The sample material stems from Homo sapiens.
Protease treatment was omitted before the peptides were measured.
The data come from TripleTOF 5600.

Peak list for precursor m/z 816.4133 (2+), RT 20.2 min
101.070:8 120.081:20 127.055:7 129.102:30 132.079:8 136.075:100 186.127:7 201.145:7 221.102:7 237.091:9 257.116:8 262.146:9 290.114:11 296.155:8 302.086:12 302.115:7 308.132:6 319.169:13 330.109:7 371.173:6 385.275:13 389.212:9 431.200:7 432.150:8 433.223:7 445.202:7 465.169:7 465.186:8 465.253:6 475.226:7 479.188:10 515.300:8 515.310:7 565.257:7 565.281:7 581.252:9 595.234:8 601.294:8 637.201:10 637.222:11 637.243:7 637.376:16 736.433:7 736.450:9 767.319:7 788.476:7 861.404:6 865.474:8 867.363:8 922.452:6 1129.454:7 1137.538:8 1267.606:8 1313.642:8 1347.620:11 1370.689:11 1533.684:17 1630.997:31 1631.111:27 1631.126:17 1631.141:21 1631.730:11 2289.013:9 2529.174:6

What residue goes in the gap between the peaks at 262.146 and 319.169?
A difference of 57.023 is observed; it matches glycine (G), residue mass 57.021.

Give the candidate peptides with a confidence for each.
PPTAKAAVEWFDGKD, 0.99

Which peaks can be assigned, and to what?
| m/z | ion |
|---|---|
| 120.08 | immonium F |
| 637.38 | b7 |
| 319.17 | y3 |
| 1370.69 | b13 |
| 581.25 | y5 |
| 262.15 | y2 |
| 1313.64 | b12 |
| 296.16 | b3 |
| 1137.54 | y10 |
| 865.47 | b9 |
| 767.32 | y6 |
| 736.43 | b8 |